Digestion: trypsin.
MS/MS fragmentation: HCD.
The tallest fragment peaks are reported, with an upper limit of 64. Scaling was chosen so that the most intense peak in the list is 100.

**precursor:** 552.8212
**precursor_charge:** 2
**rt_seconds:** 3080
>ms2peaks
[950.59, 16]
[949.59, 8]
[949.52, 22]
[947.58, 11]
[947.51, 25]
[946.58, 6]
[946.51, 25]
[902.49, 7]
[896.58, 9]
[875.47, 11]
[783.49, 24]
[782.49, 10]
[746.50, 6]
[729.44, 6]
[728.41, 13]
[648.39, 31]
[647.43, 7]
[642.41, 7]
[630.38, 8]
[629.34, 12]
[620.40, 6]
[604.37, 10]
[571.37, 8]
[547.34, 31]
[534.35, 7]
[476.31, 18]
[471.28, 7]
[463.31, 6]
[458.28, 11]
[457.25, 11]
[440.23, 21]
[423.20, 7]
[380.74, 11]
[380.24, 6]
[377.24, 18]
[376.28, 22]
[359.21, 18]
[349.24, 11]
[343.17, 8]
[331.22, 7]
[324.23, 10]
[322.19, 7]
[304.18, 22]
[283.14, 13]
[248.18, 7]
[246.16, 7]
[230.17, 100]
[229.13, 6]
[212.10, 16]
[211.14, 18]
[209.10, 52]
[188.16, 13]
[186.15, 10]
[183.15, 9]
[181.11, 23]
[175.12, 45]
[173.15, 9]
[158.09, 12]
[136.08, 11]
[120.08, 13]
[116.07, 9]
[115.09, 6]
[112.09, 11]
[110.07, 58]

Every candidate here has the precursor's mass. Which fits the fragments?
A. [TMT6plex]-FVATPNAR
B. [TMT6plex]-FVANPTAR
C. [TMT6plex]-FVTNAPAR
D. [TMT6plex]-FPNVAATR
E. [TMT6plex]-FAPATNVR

A, i.e. [TMT6plex]-FVATPNAR.

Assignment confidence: very strong, 99%
Interpreted peaks: 230.17 (intact tag), 175.12 (y1), 547.34 (b3), 648.39 (b4), 440.23 (y4-NH3), 476.31 (b2), 377.24 (b1), 728.41 (y7), 120.08 (imm. F), 283.14 (internal PNA), 158.09 (y1-NH3), 629.34 (y6), 349.24 (a1), 457.25 (y4), 112.09 (imm. R-NH3), 630.38 (b4-H2O), 343.17 (y3-NH3), 246.16 (y2), 620.40 (a4), 229.13 (y4++)